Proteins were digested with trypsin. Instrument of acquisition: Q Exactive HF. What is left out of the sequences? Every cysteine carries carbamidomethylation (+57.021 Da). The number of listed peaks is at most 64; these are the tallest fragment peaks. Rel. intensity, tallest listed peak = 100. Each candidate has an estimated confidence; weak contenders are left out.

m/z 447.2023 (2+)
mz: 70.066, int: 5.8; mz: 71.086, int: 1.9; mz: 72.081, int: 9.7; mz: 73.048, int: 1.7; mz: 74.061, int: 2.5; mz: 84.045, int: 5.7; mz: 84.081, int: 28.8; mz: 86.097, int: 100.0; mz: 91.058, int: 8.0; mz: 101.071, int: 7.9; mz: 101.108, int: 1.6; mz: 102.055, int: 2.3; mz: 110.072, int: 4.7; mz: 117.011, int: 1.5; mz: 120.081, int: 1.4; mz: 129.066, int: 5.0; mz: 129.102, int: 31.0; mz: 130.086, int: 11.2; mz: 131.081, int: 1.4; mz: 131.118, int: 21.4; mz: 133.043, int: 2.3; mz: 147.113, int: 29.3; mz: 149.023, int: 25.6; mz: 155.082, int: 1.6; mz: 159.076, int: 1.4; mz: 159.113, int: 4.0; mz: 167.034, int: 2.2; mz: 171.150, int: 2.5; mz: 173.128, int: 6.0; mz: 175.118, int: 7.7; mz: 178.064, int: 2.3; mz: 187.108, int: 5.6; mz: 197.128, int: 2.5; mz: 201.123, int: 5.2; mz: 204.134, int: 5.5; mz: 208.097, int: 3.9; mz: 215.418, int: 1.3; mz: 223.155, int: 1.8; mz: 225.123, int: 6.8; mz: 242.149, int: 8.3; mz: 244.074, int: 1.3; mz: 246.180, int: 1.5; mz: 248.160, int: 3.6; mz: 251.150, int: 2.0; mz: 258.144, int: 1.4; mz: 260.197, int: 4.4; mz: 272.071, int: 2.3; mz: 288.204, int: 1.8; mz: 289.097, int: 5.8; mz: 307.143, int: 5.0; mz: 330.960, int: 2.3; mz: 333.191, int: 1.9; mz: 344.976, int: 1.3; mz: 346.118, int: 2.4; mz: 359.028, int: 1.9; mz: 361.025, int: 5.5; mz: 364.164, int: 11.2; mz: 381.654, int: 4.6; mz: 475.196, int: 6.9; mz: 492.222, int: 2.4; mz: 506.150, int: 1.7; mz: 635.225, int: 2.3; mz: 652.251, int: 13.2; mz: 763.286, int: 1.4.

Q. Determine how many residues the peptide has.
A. 7 residues in total.

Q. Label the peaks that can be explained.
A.
  84.045 immonium Q-NH3
  84.081 immonium K-NH3
  86.097 immonium L/I
  101.071 immonium Q
  101.108 immonium K
  129.102 y1-H2O
  130.086 y1-NH3
  133.043 immonium C(cam)
  147.113 y1
  225.123 b2-NH3
  242.149 b2
  289.097 int QC
  307.143 y2
  346.118 int CQG
  364.164 y3
  475.196 y4-NH3
  492.222 y4
  506.150 int CQGC
  635.225 y5-NH3
  652.251 y5
  763.286 y6-NH3

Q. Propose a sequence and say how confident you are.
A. LQCQGCK
Match confidence: 99%

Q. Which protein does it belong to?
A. 60S ribosomal protein L44 (LOC100305488, I1K2S3), residues 72 to 78 (other genes whose proteins hold it: 1).